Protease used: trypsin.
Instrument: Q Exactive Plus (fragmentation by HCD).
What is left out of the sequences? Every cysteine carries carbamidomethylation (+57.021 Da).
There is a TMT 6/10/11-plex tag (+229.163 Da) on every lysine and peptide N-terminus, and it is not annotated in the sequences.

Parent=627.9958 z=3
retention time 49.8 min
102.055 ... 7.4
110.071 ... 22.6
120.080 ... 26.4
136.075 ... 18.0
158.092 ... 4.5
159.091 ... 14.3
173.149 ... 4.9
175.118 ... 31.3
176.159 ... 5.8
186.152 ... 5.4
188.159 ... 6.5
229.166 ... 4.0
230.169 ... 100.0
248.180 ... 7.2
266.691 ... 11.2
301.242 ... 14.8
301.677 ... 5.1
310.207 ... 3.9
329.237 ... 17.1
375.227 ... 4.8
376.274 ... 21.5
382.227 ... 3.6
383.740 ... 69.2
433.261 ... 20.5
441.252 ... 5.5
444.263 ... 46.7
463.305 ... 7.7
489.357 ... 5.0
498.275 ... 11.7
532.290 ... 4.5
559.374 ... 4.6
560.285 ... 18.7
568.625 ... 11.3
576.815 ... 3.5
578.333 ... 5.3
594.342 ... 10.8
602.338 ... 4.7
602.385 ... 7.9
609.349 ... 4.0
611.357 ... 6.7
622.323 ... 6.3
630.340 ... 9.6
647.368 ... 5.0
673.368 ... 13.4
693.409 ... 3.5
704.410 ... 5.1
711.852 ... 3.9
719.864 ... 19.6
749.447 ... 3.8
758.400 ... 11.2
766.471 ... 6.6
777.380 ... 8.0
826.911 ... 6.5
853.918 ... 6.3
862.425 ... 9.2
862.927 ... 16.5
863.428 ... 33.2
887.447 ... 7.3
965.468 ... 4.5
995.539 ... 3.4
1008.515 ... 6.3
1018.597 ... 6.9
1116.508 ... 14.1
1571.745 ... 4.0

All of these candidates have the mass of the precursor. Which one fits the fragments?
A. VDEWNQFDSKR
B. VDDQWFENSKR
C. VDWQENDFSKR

The answer is C.

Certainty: 0.99
Assignments: 102.055 is imm. E, 120.080 is imm. F, 158.092 is y1-NH3, 159.091 is imm. W, 175.118 is y1, 230.169 is whole tag, 266.691 is y2++, 301.242 is a1, 310.207 is y3++, 329.237 is b1, 375.227 is y4-NH3++, 383.740 is y4++, 441.252 is y5++, 444.263 is b2, 498.275 is y6++, 602.385 is y3-NH3, 622.323 is p-NH3+++, 630.340 is b3, 719.864 is y9++, 749.447 is y4-NH3, 758.400 is b4, 766.471 is y4, 777.380 is y10++, 887.447 is b5, 995.539 is y6, 1116.508 is b7